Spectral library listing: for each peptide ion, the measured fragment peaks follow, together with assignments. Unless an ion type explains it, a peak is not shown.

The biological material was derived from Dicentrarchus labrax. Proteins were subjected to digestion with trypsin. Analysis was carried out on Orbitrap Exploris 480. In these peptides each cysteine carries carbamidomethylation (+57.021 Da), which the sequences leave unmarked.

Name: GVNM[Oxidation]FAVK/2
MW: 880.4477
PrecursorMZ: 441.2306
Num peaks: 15
120.081 3 imm. F
129.102 100 a2
130.086 31 y1-NH3
147.113 47 y1
157.097 11 b2
246.182 5 y2
262.086 6 internal-NM[Oxidation]
317.218 4 y3
409.154 4 internal-NM[Oxidation]F
464.287 6 y4
480.190 5 internal-NM[Oxidation]FA
611.322 3 y5
661.368 15 y6-CH4SO
708.333 3 y6-NH3
725.366 19 y6
Chance of being right: 99%

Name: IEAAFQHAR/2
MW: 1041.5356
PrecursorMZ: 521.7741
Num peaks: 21
120.081 21 imm. F
158.092 7 y1-NH3
175.119 42 y1
215.139 78 a2
243.134 57 b2
246.155 9 y2
314.171 18 b3
329.674 9 y5(2+)
365.194 10 y6(2+)
383.215 15 y3
400.711 16 y7(2+)
456.227 12 y8-H2O(2+)
465.232 7 y8(2+)
511.273 18 y4
658.342 38 y5
660.338 36 b6
729.379 35 y6
783.388 8 y7-NH3
800.416 100 y7
911.444 5 y8-H2O
929.458 41 y8
Chance of being right: 99%